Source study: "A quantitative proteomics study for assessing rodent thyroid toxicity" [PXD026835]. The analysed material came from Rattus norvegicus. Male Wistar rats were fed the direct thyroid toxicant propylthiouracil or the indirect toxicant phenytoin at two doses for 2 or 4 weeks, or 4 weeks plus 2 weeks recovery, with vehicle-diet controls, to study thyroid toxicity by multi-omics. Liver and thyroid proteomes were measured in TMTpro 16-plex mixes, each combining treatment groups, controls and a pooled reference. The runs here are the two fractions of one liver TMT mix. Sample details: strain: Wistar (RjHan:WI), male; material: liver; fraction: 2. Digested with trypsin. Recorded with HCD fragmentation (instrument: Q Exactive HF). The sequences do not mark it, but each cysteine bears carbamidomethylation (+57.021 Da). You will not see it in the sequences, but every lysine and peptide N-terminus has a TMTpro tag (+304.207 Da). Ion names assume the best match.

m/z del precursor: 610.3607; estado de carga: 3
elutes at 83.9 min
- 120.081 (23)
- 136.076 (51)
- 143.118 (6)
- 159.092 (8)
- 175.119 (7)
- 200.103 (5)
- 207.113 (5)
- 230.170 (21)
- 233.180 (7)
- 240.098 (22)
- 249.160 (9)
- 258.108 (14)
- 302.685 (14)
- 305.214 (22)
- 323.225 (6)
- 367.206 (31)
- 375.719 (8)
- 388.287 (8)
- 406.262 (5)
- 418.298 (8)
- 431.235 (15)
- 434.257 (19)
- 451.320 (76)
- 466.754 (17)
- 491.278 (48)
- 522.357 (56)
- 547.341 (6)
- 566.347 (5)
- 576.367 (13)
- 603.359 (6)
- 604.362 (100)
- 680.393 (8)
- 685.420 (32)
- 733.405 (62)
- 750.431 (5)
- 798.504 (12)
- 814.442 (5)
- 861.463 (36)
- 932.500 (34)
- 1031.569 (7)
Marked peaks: {"136.076": "Imm-Y", "200.103": "QA internal", "240.098": "EQ-H2O internal", "258.108": "EQ internal", "305.214": "whole tag", "406.262": "a1+", "434.257": "b1+", "451.320": "y1+", "491.278": "b2+", "522.357": "y2+", "576.367": "a3+", "604.362": "b3+", "685.420": "y3+", "733.405": "b4+", "798.504": "y4+", "861.463": "b5+", "932.500": "b6+", "1031.569": "b7+"}
Candidates:
1. EGLEQAVLYAK [99%]
PTMs: only the fixed ones | Elemental formula: C71[13C]14H139N15[15N]4O24 | Calculated monoisotopic mass: 1828.0591 Da | Error: +0.6 ppm | Backbone bonds with an ion: 10 of 10 | Observed mass: 1828.060 Da | Stretches of unproven order: none